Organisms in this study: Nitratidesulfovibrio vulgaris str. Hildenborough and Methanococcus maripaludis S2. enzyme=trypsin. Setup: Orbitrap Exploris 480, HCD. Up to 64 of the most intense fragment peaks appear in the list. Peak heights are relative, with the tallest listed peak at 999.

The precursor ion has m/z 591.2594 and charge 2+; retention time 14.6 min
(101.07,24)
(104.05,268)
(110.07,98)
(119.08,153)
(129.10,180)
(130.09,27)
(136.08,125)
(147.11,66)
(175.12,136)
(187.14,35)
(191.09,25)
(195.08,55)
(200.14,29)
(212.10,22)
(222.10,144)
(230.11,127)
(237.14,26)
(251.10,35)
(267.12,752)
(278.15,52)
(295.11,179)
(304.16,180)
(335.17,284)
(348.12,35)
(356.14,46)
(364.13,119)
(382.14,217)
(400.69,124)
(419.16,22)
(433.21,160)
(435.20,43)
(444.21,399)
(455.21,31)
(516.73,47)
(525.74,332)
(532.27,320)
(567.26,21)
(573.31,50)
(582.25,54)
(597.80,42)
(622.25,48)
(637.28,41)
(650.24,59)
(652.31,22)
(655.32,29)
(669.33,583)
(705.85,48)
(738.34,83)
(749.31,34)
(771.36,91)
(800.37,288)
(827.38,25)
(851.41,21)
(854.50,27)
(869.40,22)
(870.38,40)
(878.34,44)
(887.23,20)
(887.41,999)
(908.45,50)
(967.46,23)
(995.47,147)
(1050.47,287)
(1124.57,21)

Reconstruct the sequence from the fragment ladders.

The precursor ion (m/z 591.2594, charge 2+) has a neutral mass of 1180.504 Da.

y ions read from the C-terminal end; the starting point is water plus a proton (19.018):
y1 175.12: +156.10 = R
y2 304.16: +129.04 = E
y3 433.21: +129.05 = E
y4 532.27: +99.06 = V
y5 669.33: +137.06 = H
y6 800.37: +131.04 = M
y7 887.41: +87.04 = S
y8 1050.47: +163.06 = Y
Remainder from the last y ion to MH+: 131.04 = M

The b-ion series, read from the N-terminus, with a start of 1.007 (one proton):
b2 295.11: +294.10 = a mass that would fit F + M(+15.99), or M + Y
b3 382.14: +87.03 = S
b5 650.24: +268.10 = a mass that would fit H + M
b6 749.31: +99.07 = V
How far from the last b ion to MH+ minus water? 414.19 = residues not identified by this step

The peptide assignment is MYSMHVEER, for which the calculated mass is 1180.501 Da.

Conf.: 99%
Ions assigned: 887.41: y7 | 267.12: a2 | 669.33: y5 | 444.21: y7 2+ | 525.74: y8 2+ | 532.27: y4 | 800.37: y6 | 1050.47: y8 | 335.17: y5 2+ | 104.05: imm M | 382.14: b3 | 304.16: y2 | 295.11: b2 | 433.21: y3 | 175.12: y1 | 136.08: imm Y | 400.69: y6 2+ | 364.13: b3-H2O | 110.07: imm H | 650.24: b5 | 582.25: precursor-H2O 2+ | 622.25: a5 | 516.73: y8-H2O 2+ | 356.14: internal-SMH | 435.20: y7-H2O 2+ | 870.38: y7-NH3 | 251.10: internal-YS | 749.31: b6 | 455.21: internal-SMHV | 237.14: internal-HV | 652.31: y5-NH3 | 869.40: y7-H2O